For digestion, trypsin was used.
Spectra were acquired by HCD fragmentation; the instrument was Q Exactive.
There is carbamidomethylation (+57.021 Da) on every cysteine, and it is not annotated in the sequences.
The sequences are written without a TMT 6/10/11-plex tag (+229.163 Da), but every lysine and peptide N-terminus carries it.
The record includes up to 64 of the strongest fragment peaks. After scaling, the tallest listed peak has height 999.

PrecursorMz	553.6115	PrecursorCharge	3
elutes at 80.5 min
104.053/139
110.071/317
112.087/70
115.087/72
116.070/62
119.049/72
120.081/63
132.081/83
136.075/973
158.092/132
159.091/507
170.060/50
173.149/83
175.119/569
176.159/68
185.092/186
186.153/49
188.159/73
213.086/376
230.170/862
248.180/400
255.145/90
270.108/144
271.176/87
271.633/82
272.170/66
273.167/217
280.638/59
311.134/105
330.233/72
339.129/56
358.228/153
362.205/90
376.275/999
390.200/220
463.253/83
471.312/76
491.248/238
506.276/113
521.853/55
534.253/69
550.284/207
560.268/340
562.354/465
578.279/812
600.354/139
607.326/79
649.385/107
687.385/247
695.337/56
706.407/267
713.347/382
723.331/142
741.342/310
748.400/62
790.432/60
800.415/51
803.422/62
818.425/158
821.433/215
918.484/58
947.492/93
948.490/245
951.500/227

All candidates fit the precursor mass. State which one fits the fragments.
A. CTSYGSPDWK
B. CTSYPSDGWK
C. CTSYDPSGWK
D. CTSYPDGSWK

Select D (CTSYPDGSWK).

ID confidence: very strong, 99%
Peak annotations: 136.075 Imm-Y, 159.091 Imm-W, 185.092 internal PD-CO, 213.086 internal PD, 230.170 cleaved tag, 270.108 internal PDG, 273.167 y2-NH3++, 362.205 a1+, 376.275 y1+, 390.200 b1+, 463.253 a2+, 491.248 b2+, 550.284 a3+, 560.268 b3-H2O+, 562.354 y2+, 578.279 b3+, 649.385 y3+, 706.407 y4+, 713.347 a4+, 723.331 b4-H2O+, 741.342 b4+, 803.422 y5-H2O+, 821.433 y5+, 918.484 y6+